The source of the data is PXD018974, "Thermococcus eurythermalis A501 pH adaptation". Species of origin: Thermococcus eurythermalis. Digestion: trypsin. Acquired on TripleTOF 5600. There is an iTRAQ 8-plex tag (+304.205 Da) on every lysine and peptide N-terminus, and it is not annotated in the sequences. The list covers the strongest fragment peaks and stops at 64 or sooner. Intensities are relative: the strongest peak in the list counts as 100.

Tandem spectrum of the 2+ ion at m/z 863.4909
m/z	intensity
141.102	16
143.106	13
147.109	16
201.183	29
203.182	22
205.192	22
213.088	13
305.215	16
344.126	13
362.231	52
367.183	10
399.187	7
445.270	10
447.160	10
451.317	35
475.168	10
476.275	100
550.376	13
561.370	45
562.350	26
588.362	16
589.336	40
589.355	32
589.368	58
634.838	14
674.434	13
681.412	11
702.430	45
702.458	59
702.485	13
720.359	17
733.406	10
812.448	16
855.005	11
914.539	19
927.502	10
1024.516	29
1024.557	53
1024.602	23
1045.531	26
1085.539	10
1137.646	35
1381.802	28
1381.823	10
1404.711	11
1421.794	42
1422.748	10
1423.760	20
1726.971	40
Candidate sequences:
  GNIIPDMMVK 99%
PTMs: only the fixed ones; Chemical formula: C62[13C]14H132N18[15N]2O20S2; Theoretical neutral mass: 1724.9779 Da; Precursor error: -6.1 ppm; Matched intensity: 47%; Bond coverage: 9 of 9; Observed mass: 1724.967 Da; Order taken from the database: none
Labelled peaks: int(PD) (213.088), whole tag (305.215), int(PDM) (344.126), b1 (362.231), y1 (451.317), int(PDMM) (475.168), b2 (476.275), y2 (550.376), a3 (561.370), b3 (589.355), y3 (681.412), b4 (702.458), y4 (812.448), p-NH3++ (855.005), b6 (914.539), y5 (927.502), y6 (1024.557), b7 (1045.531), y7 (1137.646)